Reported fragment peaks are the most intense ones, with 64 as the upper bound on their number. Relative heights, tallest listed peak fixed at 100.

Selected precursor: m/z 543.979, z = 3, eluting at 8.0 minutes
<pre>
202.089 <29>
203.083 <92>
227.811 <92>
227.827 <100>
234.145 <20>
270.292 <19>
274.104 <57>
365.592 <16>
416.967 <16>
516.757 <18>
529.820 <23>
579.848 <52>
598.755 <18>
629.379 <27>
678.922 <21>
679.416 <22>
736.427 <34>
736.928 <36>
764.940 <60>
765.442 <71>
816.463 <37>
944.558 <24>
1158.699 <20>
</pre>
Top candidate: TGDVVTIKESRPISK
Assignment confidence: 99%
Also possible: none
PTMs: none; Molecular formula: C70H124N20O24; Calculated monoisotopic mass: 1628.9097 Da; Explained intensity: 51%; Cleavages seen: 8 of 14; Observed mass: 1628.915 Da
Peak labels:
234.145	y2
274.104	b3
579.848	y10²⁺
629.379	y11²⁺
678.922	y12²⁺
736.427	y13²⁺
736.928	y13²⁺ iso1
764.940	y14²⁺
765.442	y14²⁺ iso1
816.463	y7
944.558	y8
1158.699	y10

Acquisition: Proteins were cut into peptides with trypsin. Mass spectrometer used: Orbitrap Exploris 240.